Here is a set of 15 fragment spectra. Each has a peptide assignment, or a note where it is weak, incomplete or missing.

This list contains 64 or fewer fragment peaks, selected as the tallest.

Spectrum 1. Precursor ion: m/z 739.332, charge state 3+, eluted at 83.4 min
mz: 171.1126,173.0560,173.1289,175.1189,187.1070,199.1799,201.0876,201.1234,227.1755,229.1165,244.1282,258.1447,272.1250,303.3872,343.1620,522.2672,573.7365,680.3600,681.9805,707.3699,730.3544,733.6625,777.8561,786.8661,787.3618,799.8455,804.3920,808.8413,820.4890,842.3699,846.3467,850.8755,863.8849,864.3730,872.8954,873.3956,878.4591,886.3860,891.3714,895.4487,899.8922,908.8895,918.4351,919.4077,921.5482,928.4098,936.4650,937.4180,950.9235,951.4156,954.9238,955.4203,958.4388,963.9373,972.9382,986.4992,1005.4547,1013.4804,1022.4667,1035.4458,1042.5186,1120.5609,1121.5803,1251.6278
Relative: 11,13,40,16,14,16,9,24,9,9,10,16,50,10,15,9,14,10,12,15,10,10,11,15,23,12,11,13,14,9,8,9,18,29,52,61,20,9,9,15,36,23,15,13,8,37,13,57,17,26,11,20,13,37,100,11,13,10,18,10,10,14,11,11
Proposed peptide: GDVAEGDLIEHFSQFGTVEK, carrying a calcium ion in place of two protons (+37.947 Da) at an undetermined site (confidence 0.40); alternatively none of these (confidence 0.60)
What each peak is:
680.3600 y6
895.4487 y8
1042.5186 y9
786.8661 y13++
872.8954 y15++
937.4180 y16++
972.9382 y17++
1022.4667 y18++
681.9805 y18+++
173.0560 b2
272.1250 b3
343.1620 b4
1035.4458 b19++
258.1447 y2-H2O
777.8561 y13-H2O++
863.8849 y15-H2O++
864.3730 y15-NH3++
928.4098 y16-H2O++
963.9373 y17-H2O++
1013.4804 y18-H2O++
244.1282 a3
733.6625 parent-NH3+++
171.1126 internal VA
173.1289 internal TV-CO
199.1799 internal LI-CO
201.0876 internal AE
201.1234 internal TV
227.1755 internal LI
229.1165 internal DL
787.3618 y13++ iso1
873.3956 y15++ iso1

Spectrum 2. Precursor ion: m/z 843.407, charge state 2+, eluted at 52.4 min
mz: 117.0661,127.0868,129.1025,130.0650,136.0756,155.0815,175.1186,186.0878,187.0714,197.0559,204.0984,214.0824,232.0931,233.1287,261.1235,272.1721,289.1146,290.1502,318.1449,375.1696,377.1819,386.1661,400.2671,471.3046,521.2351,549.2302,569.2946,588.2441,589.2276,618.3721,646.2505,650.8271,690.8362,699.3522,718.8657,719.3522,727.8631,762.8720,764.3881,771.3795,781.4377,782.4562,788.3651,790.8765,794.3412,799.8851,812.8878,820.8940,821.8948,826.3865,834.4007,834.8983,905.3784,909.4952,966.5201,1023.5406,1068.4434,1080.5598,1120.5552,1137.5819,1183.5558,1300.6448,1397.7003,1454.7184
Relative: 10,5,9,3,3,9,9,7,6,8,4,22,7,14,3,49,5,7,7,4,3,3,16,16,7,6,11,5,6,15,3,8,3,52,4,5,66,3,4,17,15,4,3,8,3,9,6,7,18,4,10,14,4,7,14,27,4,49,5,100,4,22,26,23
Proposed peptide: (cam)-SSGPYGGGGQYFAKPR (confidence 0.60); alternatively none of these (confidence 0.40)
What each peak is:
175.1186 y1
272.1721 y2
400.2671 y3
471.3046 y4
618.3721 y5
781.4377 y6
909.4952 y7
966.5201 y8
1023.5406 y9
1080.5598 y10
1137.5819 y11
569.2946 y11++
1300.6448 y12
650.8271 y12++
1397.7003 y13
699.3522 y13++
1454.7184 y14
727.8631 y14++
771.3795 y15++
232.0931 b2
289.1146 b3
386.1661 b4
549.2302 b5
905.3784 b10
1068.4434 b11
1120.5552 y11-NH3
690.8362 y13-NH3++
719.3522 y14-NH3++
762.8720 y15-NH3++
214.0824 b2-H2O
588.2441 b6-H2O
117.0661 a1
204.0984 a2
521.2351 a5
834.4007 parent-H2O++
834.8983 parent-NH3++
127.0868 internal GP-CO
155.0815 internal GP
186.0878 internal GQ
233.1287 internal PY-CO
261.1235 internal PY
318.1449 internal GPY
375.1696 internal GPYG
136.0756 imm Y

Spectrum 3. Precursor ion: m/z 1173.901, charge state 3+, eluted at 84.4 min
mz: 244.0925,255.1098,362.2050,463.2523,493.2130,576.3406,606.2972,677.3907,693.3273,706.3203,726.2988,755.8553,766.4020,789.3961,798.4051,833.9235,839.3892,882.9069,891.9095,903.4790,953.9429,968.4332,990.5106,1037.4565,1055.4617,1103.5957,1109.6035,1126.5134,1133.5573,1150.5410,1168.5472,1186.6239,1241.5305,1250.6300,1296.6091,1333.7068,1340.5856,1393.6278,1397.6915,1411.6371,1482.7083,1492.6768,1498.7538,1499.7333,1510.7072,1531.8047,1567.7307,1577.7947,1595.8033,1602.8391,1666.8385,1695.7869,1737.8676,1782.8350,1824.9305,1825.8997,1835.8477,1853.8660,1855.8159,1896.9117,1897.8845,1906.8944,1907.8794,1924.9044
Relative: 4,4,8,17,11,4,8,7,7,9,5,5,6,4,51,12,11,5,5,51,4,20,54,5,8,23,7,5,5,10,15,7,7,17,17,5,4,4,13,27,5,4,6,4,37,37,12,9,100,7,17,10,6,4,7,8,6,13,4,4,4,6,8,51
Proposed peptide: no reliable match

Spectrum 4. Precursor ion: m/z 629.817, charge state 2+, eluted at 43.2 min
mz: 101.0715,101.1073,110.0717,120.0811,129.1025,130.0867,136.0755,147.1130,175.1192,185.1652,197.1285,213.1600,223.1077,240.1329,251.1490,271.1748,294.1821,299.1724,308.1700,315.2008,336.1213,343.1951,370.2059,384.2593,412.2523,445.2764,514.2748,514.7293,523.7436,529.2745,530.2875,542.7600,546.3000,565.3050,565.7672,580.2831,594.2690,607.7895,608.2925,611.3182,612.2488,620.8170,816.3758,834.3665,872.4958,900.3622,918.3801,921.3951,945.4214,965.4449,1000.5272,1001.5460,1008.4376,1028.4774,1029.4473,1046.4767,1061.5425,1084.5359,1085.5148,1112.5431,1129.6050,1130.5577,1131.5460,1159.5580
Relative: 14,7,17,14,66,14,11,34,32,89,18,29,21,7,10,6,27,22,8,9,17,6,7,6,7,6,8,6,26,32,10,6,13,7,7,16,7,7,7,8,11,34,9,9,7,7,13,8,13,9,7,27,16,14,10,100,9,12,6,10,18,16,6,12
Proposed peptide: VITEEEKNFK and a sodium ion in place of a proton (+21.982 Da), position not fixed by the fragments (confidence 0.90)
What each peak is:
147.1130 y1
294.1821 y2
816.3758 y6
945.4214 y7
1046.4767 y8
523.7436 y8++
1159.5580 y9
580.2831 y9++
213.1600 b2
965.4449 b8
1112.5431 b9
129.1025 y1-H2O
130.0867 y1-NH3
1028.4774 y8-H2O
1029.4473 y8-NH3
514.7293 y8-H2O++
185.1652 a2
1084.5359 a9
620.8170 parent-H2O++
101.1073 imm K
120.0811 imm F

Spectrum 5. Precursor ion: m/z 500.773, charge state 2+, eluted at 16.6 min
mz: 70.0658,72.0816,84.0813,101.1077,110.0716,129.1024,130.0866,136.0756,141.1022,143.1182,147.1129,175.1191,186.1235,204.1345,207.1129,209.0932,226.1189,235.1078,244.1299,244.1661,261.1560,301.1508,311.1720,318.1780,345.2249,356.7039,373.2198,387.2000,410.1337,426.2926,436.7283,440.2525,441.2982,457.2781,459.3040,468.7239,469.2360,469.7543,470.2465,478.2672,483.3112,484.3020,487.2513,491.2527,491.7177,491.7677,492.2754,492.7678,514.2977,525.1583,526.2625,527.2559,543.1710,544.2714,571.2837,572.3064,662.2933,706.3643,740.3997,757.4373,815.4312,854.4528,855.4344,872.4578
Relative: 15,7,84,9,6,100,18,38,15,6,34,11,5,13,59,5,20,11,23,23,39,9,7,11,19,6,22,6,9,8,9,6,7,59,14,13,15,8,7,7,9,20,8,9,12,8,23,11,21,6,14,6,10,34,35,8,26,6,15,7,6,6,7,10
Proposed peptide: (cam)-KDKDPVNK (confidence 0.45); alternatively K(cam)DKDPVNK (confidence 0.10); alternatively KD(cam)KDPVNK (confidence 0.10); alternatively none of these (confidence 0.35)
Too few site-determining ions to place the modification firmly.
What each peak is, assuming the first:
147.1129 y1
261.1560 y2
457.2781 y4
572.3064 y5
815.4312 y7
186.1235 b1
301.1508 b2
544.2714 b4
740.3997 b6
854.4528 b7
129.1024 y1-H2O
130.0866 y1-NH3
244.1299 y2-NH3
440.2525 y4-NH3
526.2625 b4-H2O
527.2559 b4-NH3
491.7677 parent-H2O++
311.1720 internal PVN
70.0658 imm P
72.0816 imm V
84.0813 imm K-NH3
101.1077 imm K

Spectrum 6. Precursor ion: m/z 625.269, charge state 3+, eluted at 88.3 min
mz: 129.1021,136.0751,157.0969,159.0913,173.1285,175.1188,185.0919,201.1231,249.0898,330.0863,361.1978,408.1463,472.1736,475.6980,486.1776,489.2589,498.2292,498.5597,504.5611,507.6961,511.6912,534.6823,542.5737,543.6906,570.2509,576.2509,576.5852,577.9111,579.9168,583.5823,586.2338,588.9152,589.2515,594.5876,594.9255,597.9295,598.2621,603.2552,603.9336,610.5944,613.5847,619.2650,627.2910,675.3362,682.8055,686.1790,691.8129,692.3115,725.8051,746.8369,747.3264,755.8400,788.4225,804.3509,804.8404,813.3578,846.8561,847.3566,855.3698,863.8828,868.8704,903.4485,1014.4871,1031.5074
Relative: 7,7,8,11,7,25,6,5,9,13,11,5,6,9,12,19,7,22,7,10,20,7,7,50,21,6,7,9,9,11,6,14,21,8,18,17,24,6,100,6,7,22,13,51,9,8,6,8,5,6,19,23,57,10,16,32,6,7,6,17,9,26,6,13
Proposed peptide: M(ox)TDQEAIQDLWQWR plus a calcium ion in place of two protons (+37.947 Da), site not determined (confidence 0.90)
What each peak is:
175.1188 y1
361.1978 y2
489.2589 y3
675.3362 y4
788.4225 y5
903.4485 y6
1031.5074 y7
691.8129 y10++
755.8400 y11++
813.3578 y12++
542.5737 y12+++
863.8828 y13++
249.0898 b2
1014.4871 y7-NH3
682.8055 y10-H2O++
746.8369 y11-H2O++
747.3264 y11-NH3++
804.3509 y12-H2O++
804.8404 y12-NH3++
855.3698 y13-NH3++
185.0919 b2-CH4SO
603.9336 parent-CH4SO+++
619.2650 parent-H2O+++
159.0913 imm W
692.3115 y10++ iso1

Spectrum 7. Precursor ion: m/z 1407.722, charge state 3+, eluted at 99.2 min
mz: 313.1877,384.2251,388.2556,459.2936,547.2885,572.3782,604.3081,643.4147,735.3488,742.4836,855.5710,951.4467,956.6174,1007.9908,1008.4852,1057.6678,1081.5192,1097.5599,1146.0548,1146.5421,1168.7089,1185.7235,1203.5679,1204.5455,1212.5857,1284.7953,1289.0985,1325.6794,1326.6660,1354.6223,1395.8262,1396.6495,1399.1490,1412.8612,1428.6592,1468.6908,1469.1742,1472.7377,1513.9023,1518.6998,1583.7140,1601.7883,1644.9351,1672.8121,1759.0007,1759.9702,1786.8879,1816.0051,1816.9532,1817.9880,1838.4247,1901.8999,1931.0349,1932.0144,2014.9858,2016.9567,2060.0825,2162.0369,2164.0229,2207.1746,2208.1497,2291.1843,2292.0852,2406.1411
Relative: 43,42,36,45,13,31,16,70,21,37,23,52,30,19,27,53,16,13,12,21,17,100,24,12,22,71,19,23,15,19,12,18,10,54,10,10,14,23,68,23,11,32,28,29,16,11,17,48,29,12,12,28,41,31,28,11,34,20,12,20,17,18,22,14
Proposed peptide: AIQAYGMKPHDIFEANDLFEN(deam)GNMTQVQTTLVALAGLAK (confidence 0.85); alternatively none of these (confidence 0.15)
PTMs: deamidation on N21 | Calculated mass: 4220.0922 Da
What each peak is:
388.2556 y4
459.2936 y5
572.3782 y6
643.4147 y7
742.4836 y8
855.5710 y9
956.6174 y10
1057.6678 y11
1185.7235 y12
1284.7953 y13
1412.8612 y14
1513.9023 y15
1644.9351 y16
1759.0007 y17
1816.0051 y18
1931.0349 y19
2060.0825 y20
2207.1746 y21
313.1877 b3
384.2251 b4
547.2885 b5
604.3081 b6
735.3488 b7
1097.5599 b10
1212.5857 b11
1325.6794 b12
1472.7377 b13
1601.7883 b14
1672.8121 b15
1786.8879 b16
1901.8999 b17
951.4467 b17++
2014.9858 b18
1007.9908 b18++
2162.0369 b19
1081.5192 b19++
1146.0548 b20++
2406.1411 b21
1203.5679 b21++
1289.0985 b23++
1354.6223 b24++
1469.1742 b26++
1518.6998 b27++
1168.7089 y12-NH3
1395.8262 y14-NH3
1008.4852 b18++ iso1

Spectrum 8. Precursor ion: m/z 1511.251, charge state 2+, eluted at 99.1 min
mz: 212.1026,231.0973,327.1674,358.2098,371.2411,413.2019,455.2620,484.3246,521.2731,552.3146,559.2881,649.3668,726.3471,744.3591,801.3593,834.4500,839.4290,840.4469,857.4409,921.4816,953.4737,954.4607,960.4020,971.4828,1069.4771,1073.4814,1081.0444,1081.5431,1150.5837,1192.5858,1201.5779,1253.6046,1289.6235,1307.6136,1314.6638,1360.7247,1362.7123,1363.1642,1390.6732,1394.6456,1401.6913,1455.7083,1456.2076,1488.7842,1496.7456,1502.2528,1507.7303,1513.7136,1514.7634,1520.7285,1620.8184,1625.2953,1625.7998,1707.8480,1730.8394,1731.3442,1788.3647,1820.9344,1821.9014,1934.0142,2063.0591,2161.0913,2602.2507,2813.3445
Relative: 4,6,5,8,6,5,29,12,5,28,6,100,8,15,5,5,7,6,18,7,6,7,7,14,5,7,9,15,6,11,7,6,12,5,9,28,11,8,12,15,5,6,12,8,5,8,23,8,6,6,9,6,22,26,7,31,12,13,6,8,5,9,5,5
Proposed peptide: LKPEC(cam)STE(me)ELLSILSDAEEYTDLPVR (confidence 0.15); alternatively LKPE(me)C(cam)STEELLSILSDAEEYTDLPVR (confidence 0.15); alternatively none of these (confidence 0.70)
Too few site-determining ions to place the modification firmly.
What each peak is, assuming the first:
371.2411 y3
484.3246 y4
1192.5858 y10
1307.6136 y11
1394.6456 y12
1507.7303 y13
1620.8184 y14
1707.8480 y15
1820.9344 y16
1934.0142 y17
2063.0591 y18
1390.6732 y24++
1201.5779 b10
1314.6638 b11
1401.6913 b12
1502.2528 parent-H2O++

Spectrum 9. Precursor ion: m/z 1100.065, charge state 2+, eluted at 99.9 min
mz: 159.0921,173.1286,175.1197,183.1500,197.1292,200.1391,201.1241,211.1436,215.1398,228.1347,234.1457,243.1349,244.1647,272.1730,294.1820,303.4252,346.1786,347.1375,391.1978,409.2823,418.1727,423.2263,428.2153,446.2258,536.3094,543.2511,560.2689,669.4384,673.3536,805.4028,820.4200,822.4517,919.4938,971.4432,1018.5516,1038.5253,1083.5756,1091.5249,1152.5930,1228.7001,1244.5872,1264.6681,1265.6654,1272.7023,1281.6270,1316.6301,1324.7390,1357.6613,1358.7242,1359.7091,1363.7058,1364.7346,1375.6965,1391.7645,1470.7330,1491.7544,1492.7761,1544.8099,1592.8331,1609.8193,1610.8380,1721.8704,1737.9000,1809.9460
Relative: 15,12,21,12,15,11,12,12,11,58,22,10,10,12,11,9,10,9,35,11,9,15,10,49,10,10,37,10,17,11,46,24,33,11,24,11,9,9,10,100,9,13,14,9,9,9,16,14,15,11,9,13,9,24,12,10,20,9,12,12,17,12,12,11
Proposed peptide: LNYAQW(diox)YPIVVFLNPDSK (confidence 0.90)
PTMs: dioxidation on W6 | Calculated mass: 2198.1048 Da
What each peak is:
234.1457 y2
446.2258 y4
560.2689 y5
673.3536 y6
820.4200 y7
919.4938 y8
1018.5516 y9
1228.7001 y11
1391.7645 y12
1609.8193 y13
1737.9000 y14
228.1347 b2
391.1978 b3
971.4432 b7
428.2153 y4-H2O
543.2511 y5-NH3
200.1391 a2
183.1500 internal PI-CO
211.1436 internal PI
347.1375 internal QW(diox)
409.2823 internal PIVV
418.1727 internal AQW(diox)
669.4384 internal PIVVFL
159.0921 imm W

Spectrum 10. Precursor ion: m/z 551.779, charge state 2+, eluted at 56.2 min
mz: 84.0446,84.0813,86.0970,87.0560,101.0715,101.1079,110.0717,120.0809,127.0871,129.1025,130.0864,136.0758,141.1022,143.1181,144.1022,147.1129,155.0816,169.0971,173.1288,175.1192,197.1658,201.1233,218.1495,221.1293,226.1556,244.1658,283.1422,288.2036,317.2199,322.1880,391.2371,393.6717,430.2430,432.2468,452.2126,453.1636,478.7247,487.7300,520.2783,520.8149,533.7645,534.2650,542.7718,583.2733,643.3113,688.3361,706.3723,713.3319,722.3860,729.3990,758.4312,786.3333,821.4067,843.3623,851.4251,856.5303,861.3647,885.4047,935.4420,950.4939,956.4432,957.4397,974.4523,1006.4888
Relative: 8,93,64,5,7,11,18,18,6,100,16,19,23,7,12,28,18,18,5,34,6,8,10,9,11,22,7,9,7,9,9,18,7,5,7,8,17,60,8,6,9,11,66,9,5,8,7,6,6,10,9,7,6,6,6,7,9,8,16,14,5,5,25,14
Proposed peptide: KLYDIDVAK + a calcium ion in place of two protons (+37.947 Da) (site open) (confidence 0.90)
What each peak is:
147.1129 y1
218.1495 y2
317.2199 y3
583.2733 y5
861.3647 y7
974.4523 y8
487.7300 y8++
520.2783 b4
786.3333 b6
393.6717 b6++
885.4047 b7
956.4432 b8
478.7247 b8++
129.1025 y1-H2O
130.0864 y1-NH3
201.1233 y2-NH3
453.1636 y4-NH3
843.3623 y7-H2O
101.1079 a1
542.7718 parent-H2O++
84.0813 imm K-NH3
86.0970 imm L/I
136.0758 imm Y
957.4397 b8 iso1

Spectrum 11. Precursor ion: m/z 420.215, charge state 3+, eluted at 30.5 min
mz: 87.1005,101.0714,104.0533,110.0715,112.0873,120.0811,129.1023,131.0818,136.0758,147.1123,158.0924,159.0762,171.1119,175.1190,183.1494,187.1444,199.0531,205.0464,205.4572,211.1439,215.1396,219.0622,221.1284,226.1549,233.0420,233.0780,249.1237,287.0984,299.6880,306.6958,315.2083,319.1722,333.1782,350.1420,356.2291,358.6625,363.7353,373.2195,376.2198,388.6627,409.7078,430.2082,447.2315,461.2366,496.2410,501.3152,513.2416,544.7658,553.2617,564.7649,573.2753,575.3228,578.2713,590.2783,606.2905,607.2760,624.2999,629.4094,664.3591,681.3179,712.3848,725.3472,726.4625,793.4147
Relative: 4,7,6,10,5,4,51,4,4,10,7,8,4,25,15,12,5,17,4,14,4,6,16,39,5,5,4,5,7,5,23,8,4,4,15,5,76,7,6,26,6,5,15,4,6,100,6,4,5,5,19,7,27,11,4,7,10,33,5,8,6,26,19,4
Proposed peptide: LGNDFHTNK(cam)R (confidence 0.35); alternatively LGNDFH(cam)TNKR (confidence 0.05); alternatively none of these (confidence 0.60)
Too few site-determining ions to place the modification firmly.
What each peak is, assuming the first:
175.1190 y1
575.3228 y4
712.3848 y5
544.7658 y8++
573.2753 y9++
171.1119 b2
158.0924 y1-NH3
564.7649 y9-NH3++
110.0715 imm H
112.0873 imm R-NH3
120.0811 imm F

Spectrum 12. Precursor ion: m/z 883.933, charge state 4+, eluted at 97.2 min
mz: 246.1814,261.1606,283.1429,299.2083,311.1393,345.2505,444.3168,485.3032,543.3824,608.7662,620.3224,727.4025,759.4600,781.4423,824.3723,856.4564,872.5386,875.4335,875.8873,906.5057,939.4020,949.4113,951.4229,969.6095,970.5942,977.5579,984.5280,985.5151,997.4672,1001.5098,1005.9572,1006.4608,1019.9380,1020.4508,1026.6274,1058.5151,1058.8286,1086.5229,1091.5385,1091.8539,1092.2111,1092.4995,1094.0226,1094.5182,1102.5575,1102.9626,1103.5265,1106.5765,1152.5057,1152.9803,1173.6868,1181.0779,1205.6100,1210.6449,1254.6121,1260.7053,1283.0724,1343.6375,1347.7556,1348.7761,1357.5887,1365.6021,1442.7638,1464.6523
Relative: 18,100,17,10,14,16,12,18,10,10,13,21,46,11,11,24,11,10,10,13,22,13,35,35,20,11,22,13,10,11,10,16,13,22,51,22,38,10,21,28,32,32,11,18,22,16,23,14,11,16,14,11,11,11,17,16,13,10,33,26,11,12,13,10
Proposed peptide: LFVGGLNFNTDEQALEDHFSSFGPISEVVVVK with a potassium ion in place of a proton (+37.956 Da) (unlocalised) (confidence 0.40); alternatively none of these (confidence 0.60)
What each peak is:
246.1814 y2
345.2505 y3
444.3168 y4
543.3824 y5
759.4600 y7
872.5386 y8
969.6095 y9
485.3032 y9++
1026.6274 y10
1173.6868 y11
1260.7053 y12
1347.7556 y13
1058.5151 y29+++
1091.5385 y30+++
261.1606 b2
1019.9380 b18++
1464.6523 y26-H2O++

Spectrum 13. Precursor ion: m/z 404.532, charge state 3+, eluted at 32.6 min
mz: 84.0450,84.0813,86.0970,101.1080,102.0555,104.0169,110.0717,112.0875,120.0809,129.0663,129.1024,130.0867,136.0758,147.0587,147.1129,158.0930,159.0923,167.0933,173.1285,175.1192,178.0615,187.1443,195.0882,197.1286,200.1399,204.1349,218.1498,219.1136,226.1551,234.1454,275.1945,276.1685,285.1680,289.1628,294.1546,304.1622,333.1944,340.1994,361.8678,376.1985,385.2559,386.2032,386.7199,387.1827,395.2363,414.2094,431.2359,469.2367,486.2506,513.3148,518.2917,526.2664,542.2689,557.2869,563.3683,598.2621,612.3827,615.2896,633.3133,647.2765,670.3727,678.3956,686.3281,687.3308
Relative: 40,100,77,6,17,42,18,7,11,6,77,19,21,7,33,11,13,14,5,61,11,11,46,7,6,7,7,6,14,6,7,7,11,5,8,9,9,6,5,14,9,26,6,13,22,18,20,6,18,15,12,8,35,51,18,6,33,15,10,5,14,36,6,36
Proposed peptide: KPNEGAD(-h2o)GQWK (confidence 0.40); alternatively none of these (confidence 0.60)
What each peak is:
147.1129 y1
333.1944 y2
615.2896 y5
686.3281 y6
226.1551 b2
340.1994 b3
469.2367 b4
526.2664 b5
129.1024 y1-H2O
130.0867 y1-NH3
598.2621 y5-NH3
101.1080 a1
84.0450 imm E-H2O
84.0813 imm K-NH3
102.0555 imm E
159.0923 imm W

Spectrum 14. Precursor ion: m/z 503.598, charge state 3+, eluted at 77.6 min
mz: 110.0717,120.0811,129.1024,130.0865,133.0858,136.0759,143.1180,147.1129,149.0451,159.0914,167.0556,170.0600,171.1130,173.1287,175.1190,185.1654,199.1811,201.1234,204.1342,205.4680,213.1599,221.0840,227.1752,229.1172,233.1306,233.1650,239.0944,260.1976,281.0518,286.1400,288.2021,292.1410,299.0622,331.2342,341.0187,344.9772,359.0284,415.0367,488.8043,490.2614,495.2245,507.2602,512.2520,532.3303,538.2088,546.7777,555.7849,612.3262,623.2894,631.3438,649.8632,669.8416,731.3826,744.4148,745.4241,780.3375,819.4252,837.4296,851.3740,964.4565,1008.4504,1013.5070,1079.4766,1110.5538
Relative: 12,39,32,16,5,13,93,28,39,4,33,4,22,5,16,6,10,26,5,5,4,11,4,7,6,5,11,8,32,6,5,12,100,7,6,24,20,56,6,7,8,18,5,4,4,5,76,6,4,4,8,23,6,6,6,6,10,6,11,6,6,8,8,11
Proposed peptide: AVDIPH(cam)MDIEALK (confidence 0.85); alternatively none of these (confidence 0.15)
PTMs: carbamidomethylation on H6 | Calculated mass: 1507.7705 Da
What each peak is:
147.1129 y1
260.1976 y2
331.2342 y3
819.4252 y7
1013.5070 y8
507.2602 y8++
1110.5538 y9
555.7849 y9++
612.3262 y10++
669.8416 y11++
171.1130 b2
286.1400 b3
129.1024 y1-H2O
130.0865 y1-NH3
546.7777 y9-H2O++
143.1180 a2
538.2088 internal PH(cam)MD
780.3375 internal PH(cam)MDIE
110.0717 imm H

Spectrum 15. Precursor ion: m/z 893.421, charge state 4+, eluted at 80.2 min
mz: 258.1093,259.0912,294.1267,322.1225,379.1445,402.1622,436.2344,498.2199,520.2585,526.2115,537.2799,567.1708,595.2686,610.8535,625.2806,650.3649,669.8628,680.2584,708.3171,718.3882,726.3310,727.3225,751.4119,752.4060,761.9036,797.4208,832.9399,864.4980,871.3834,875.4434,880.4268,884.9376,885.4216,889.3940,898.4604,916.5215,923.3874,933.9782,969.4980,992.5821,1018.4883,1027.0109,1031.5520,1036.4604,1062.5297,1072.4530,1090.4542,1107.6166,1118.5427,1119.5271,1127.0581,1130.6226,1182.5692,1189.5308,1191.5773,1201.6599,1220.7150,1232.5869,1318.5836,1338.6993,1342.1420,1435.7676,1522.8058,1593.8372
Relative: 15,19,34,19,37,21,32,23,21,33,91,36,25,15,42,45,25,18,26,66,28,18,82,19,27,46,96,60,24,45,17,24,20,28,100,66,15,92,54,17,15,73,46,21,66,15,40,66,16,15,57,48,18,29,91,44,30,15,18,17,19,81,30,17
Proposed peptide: C(pam)FGFVTYSNVEEADAAMAASPHAVDGNTVELKR (confidence 0.75); alternatively none of these (confidence 0.25)
What each peak is:
916.5215 y8
1031.5520 y9
1130.6226 y10
1201.6599 y11
669.8628 y12++
1435.7676 y13
718.3882 y13++
1522.8058 y14
761.9036 y14++
1593.8372 y15
797.4208 y15++
832.9399 y16++
898.4604 y17++
933.9782 y18++
969.4980 y19++
1027.0109 y20++
1062.5297 y21++
1127.0581 y22++
1191.5773 y23++
322.1225 b2
379.1445 b3
526.2115 b4
625.2806 b5
726.3310 b6
889.3940 b7
1189.5308 b10
1318.5836 b11
1018.4883 y20-NH3++
1118.5427 y22-NH3++
1182.5692 y23-H2O++
1232.5869 y24-NH3++
708.3171 b6-H2O
871.3834 b7-H2O
1072.4530 b9-H2O
294.1267 a2
498.2199 a4
258.1093 internal ADA
259.0912 internal EE

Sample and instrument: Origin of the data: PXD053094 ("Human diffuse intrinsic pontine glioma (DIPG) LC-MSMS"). Species sampled: Homo sapiens. Whole-cell lysates of DIPG cells immunoprecipitated with anti-Flag affinity gel, eluates run on SDS-PAGE, Coomassie-stained bands excised, in-gel digested and analysed by LC-MS/MS on a Q Exactive HF; database search against human UniProt at 1% FDR. Conditions of this sample: material: anti-Flag immunoprecipitate from whole-cell lysate; extract: Flag affinity pull-down, SDS-PAGE gel bands. Protein cleavage by trypsin. The mass spectrometer used was Q Exactive HF, with HCD as the fragmentation method.